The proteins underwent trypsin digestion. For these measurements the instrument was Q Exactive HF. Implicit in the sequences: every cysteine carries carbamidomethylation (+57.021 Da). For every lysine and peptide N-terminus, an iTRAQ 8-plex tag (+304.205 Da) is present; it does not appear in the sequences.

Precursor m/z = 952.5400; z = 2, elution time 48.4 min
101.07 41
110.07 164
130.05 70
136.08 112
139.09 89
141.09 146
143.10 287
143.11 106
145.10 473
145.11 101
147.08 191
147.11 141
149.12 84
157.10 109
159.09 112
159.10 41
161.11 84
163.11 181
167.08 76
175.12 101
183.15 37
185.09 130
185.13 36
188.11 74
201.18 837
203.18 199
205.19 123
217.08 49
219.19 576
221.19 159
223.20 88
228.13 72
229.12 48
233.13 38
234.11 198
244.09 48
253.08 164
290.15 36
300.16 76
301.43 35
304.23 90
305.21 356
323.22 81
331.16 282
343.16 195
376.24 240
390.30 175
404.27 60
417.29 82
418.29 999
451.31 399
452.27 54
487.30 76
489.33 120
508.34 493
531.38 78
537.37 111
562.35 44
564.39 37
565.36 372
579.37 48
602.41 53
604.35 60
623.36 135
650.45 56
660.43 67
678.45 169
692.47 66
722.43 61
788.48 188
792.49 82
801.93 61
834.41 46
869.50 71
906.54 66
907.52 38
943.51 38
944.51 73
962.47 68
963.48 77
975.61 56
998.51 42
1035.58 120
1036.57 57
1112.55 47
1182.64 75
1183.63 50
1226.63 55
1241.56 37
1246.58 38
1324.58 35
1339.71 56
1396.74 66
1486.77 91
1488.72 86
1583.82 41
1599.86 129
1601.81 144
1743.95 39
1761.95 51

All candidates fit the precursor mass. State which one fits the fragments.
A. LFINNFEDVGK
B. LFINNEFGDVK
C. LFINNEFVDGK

Chosen: C (LFINNEFVDGK). Per candidate, the matched b and y ions number 13 for A, 13 for B and 16 for C.

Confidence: near certain
Assigned peaks: 305.21 whole tag | 390.30 a1 | 418.29 b1 | 451.31 y1 | 508.34 y2 | 537.37 a2 | 565.36 b2 | 623.36 y3 | 650.45 a3 | 660.43 b3-H2O | 678.45 b3 | 722.43 y4 | 792.49 b4 | 869.50 y5 | 906.54 b5 | 1035.58 b6 | 1182.64 b7 | 1226.63 y8 | 1339.71 y9 | 1396.74 b9 | 1486.77 y10